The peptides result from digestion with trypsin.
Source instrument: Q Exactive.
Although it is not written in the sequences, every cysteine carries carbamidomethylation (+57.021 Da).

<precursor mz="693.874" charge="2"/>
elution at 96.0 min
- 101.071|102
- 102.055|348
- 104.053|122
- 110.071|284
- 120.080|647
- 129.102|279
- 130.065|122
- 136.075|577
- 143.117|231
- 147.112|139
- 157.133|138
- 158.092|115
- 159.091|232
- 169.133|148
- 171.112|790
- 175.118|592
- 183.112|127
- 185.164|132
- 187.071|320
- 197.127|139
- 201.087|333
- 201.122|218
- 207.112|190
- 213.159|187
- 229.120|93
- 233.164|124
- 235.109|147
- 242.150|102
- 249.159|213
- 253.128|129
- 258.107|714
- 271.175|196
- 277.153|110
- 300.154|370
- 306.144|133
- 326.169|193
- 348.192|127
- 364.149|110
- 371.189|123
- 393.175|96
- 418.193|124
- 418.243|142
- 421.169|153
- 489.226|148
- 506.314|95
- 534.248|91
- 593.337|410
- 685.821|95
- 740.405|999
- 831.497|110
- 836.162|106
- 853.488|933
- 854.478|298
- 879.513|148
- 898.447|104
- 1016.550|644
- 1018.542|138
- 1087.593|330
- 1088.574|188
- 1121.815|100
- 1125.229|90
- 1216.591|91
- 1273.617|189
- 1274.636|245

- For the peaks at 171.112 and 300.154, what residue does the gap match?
  The residue matching the gap of 129.042 is glutamate (E), residue mass 129.043.

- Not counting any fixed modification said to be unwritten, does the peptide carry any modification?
  No, none.

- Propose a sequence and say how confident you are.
  IGEAYIFSAFIR, very strong, 99%

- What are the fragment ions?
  {"740.41": "y6+", "853.49": "y7+", "171.11": "b2+", "258.11": "internal GEA", "120.08": "F immonium", "1016.55": "y8+", "175.12": "y1+", "136.08": "Y immonium", "593.34": "y5+", "300.15": "b3+", "102.06": "E immonium", "201.09": "internal EA", "1087.59": "y9+", "187.07": "internal GE", "143.12": "a2+", "249.16": "internal YI-CO", "271.18": "y2-NH3+", "207.11": "internal AY-CO", "421.17": "internal GEAY", "235.11": "internal AY", "418.24": "y3-NH3+", "306.14": "internal FSA", "348.19": "internal AYI", "371.19": "b4+", "158.09": "y1-NH3+", "364.15": "internal EAY", "277.15": "internal YI", "534.25": "b5+"}

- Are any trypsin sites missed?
  There are none.